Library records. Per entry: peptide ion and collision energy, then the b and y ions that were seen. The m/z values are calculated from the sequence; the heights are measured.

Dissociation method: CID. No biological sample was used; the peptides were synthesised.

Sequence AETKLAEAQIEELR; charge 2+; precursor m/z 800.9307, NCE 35
288.203 12 y2
302.135 1 b3
417.246 11 y3
430.230 4 b4
528.290 2 b10^2
529.777 2 y9^2
543.314 16 b5
546.288 17 y4
586.320 4 y10^2
614.351 16 b6
657.333 1 b12^2
659.372 18 y5
700.891 1 y12^2
713.875 1 b13^2
743.393 21 b7
765.412 2 y13^2
787.431 20 y6
814.430 6 b8
858.468 59 y7
942.489 9 b9
987.511 63 y8
1055.573 10 b10
1058.548 100 y9
1171.632 27 y10
1184.616 8 b11
1313.658 11 b12
1426.742 4 b13

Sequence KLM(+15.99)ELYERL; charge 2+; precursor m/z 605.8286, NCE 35
242.186 12 b2
288.203 30 y2
389.222 7 b3
417.246 19 y3
485.239 9 y7^2
518.264 26 b4
540.281 79 b8^2
541.781 26 y8^2
580.309 74 y4
631.348 16 b5
693.393 63 y5
794.412 12 b6
822.436 79 y6
923.454 21 b7
969.471 100 y7
1082.555 81 y8

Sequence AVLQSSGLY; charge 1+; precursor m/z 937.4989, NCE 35
412.255 5 b4
499.287 6 b5
526.251 6 y5
586.320 9 b6
643.341 13 b7
654.309 11 y6
756.425 100 b8
767.393 20 y7

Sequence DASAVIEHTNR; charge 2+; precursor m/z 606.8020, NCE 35
187.071 3 b2
274.103 5 b3
289.162 5 y2
328.659 5 y5^2
345.140 16 b4
385.201 6 y6^2
390.210 15 y3
434.735 13 y7^2
444.209 25 b5
470.254 17 y8^2
513.770 38 y9^2
527.268 43 y4
549.289 28 y10^2
557.293 7 b6
656.311 64 y5
686.336 4 b7
769.395 100 y6
823.394 9 b8
868.464 29 y7
924.442 4 b9
939.501 8 y8
1026.533 4 y9
1038.485 2 b10

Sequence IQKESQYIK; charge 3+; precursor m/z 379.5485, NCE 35
130.602 2 y2^2
147.113 4 y1
242.150 13 b2
260.197 2 y2
293.663 2 b5^2
319.679 4 y5^2
357.693 11 b6^2
370.245 2 b3
384.200 4 y6^2
423.260 11 y3
439.224 4 b7^2
448.248 100 y7^2
495.766 11 b8^2
512.277 49 y8^2
767.393 6 y6

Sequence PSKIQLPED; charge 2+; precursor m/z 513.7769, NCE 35
185.092 2 b2
263.087 3 y2
313.187 11 b3
360.140 100 y3
382.737 3 b7^2
426.271 14 b4
447.258 46 b8^2
473.224 36 y4
554.330 24 b5
601.283 4 y5
667.414 87 b6
714.367 3 y6
764.466 5 b7
842.462 9 y7
893.509 2 b8
929.494 9 y8

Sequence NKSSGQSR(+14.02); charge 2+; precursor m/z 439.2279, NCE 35
189.135 5 y1
209.108 13 b4^2
243.145 33 b2
274.643 2 y5^2
276.167 3 y2
318.159 1 y6^2
330.177 9 b3
382.206 15 y7^2
404.225 4 y3
417.209 8 b4
461.247 7 y4
548.279 30 y5
635.311 100 y6
689.321 2 b7
763.406 1 y7